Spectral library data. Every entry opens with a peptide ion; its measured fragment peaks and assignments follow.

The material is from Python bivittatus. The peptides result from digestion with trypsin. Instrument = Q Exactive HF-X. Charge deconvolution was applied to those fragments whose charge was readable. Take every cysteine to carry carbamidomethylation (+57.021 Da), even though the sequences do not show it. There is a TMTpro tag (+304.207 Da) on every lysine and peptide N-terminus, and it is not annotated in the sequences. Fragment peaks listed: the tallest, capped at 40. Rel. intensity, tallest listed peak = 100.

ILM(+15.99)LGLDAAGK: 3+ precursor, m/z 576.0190
m/z:115.087; I:2 | m/z:120.081; I:2 | m/z:143.118; I:6; ann:internal LG-CO | m/z:159.076; I:3; ann:internal DA-CO | m/z:171.113; I:7; ann:internal LG
m/z:187.071; I:4; ann:internal DA | m/z:209.321; I:2 | m/z:229.118; I:4; ann:internal LD | m/z:230.170; I:3 | m/z:232.177; I:1
m/z:233.180; I:3 | m/z:261.126; I:2; ann:internal LM(+15.99) | m/z:284.196; I:1; ann:internal LGL | m/z:286.140; I:7; ann:internal GLD | m/z:300.155; I:2; ann:internal LDA
m/z:305.214; I:6; ann:tag ion | m/z:307.713; I:2 | m/z:323.224; I:1 | m/z:350.257; I:2 | m/z:388.287; I:2
m/z:390.303; I:6; ann:a1 | m/z:399.223; I:10; ann:internal LGLD | m/z:418.298; I:17; ann:b1 | m/z:451.320; I:12; ann:y1 | m/z:508.341; I:60; ann:y2
m/z:531.382; I:43; ann:b2 | m/z:546.258; I:2 | m/z:579.378; I:30; ann:y3 | m/z:614.420; I:8; ann:b3-CH4SO | m/z:650.415; I:11; ann:y4
m/z:678.417; I:100; ann:b3 | m/z:727.503; I:2; ann:b4-CH4SO | m/z:763.508; I:2; ann:a4 | m/z:765.442; I:12; ann:y5 | m/z:784.524; I:11; ann:b5-CH4SO
m/z:791.501; I:17; ann:b4 | m/z:848.523; I:46; ann:b5 | m/z:1012.634; I:8; ann:b7-CH4SO | m/z:1076.633; I:2; ann:b7 | m/z:1129.661; I:2; ann:b8-H2O
Confidence: high

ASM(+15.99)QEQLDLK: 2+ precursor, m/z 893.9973
m/z:230.170; I:10 | m/z:232.177; I:3 | m/z:233.180; I:7 | m/z:305.214; I:11; ann:tag ion | m/z:348.256; I:4; ann:a1
m/z:376.251; I:13; ann:b1 | m/z:388.288; I:3 | m/z:451.320; I:20; ann:y1 | m/z:463.283; I:6; ann:b2 | m/z:564.404; I:22; ann:y2
m/z:679.430; I:10; ann:y3 | m/z:792.514; I:6; ann:y4 | m/z:803.420; I:5; ann:b5-CH4SO | m/z:823.482; I:4 | m/z:853.493; I:4
m/z:867.421; I:4; ann:b5 | m/z:876.508; I:3 | m/z:931.481; I:6; ann:b6-CH4SO | m/z:995.476; I:4; ann:b6 | m/z:1044.564; I:4; ann:b7-CH4SO
m/z:1050.620; I:4 | m/z:1108.561; I:4; ann:b7 | m/z:1159.590; I:15; ann:b8-CH4SO | m/z:1223.589; I:9; ann:b8 | m/z:1272.676; I:7; ann:b9-CH4SO
m/z:1348.747; I:6 | m/z:1419.785; I:3 | m/z:1545.836; I:5 | m/z:1562.853; I:42 | m/z:1566.865; I:8
m/z:1567.870; I:20 | m/z:1627.865; I:12 | m/z:1630.855; I:3 | m/z:1632.860; I:5 | m/z:1637.935; I:8
m/z:1706.964; I:4 | m/z:1723.990; I:100 | m/z:1769.987; I:8 | m/z:1771.956; I:3 | m/z:1787.999; I:47
Confidence: high